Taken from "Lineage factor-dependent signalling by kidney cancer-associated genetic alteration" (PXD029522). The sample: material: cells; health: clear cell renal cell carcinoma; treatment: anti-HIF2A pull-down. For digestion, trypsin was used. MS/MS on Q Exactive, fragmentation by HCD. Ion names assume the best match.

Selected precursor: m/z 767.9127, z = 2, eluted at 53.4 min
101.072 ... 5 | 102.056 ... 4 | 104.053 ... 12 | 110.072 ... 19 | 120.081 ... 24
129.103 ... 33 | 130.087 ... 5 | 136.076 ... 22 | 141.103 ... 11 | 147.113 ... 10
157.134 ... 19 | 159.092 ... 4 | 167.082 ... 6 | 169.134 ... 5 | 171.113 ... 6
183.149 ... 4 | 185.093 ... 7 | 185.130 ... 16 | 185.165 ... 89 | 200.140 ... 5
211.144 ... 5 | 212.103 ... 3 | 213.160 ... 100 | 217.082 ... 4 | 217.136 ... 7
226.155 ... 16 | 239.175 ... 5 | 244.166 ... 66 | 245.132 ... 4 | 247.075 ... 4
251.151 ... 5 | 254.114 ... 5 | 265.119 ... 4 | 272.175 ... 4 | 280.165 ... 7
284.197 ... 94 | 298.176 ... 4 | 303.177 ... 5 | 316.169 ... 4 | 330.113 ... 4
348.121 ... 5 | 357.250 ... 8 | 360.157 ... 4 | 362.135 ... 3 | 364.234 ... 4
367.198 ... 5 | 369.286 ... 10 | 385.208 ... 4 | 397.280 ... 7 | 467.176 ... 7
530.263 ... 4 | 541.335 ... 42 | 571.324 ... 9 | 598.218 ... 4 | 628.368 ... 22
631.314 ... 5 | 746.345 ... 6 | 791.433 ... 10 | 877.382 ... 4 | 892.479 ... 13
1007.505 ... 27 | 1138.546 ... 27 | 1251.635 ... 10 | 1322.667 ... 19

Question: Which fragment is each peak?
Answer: imm. M (104.053), y1-H2O (129.103), y1-NH3 (130.087), imm. Y (136.076), y1 (147.113), internal AL-CO (157.134), internal SP-H2O (167.082), internal VA (171.113), internal LP-CO (183.149), internal SP (185.093), internal AL (185.130), a2 (185.165), internal LP (211.144), b2 (213.160), internal DT (217.082), internal LM-CO (217.136), y2-H2O (226.155), y2 (244.166), internal LM (245.132), internal MD (247.075), internal TY (265.119), internal PSL-H2O (280.165), b3 (284.197), internal PSL (298.176), internal ALM (316.169), internal MDT-H2O (330.113), internal MDT (348.121), y3 (357.250), internal LMD (360.157), a4 (369.286), internal SPSL (385.208), b4 (397.280), internal DTYS (467.176), y5 (541.335), y6 (628.368), y7 (791.433), y8 (892.479), y9 (1007.505), y10 (1138.546), y11 (1251.635), y12 (1322.667)

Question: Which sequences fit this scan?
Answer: IVALMDTYSPSLPK - 99%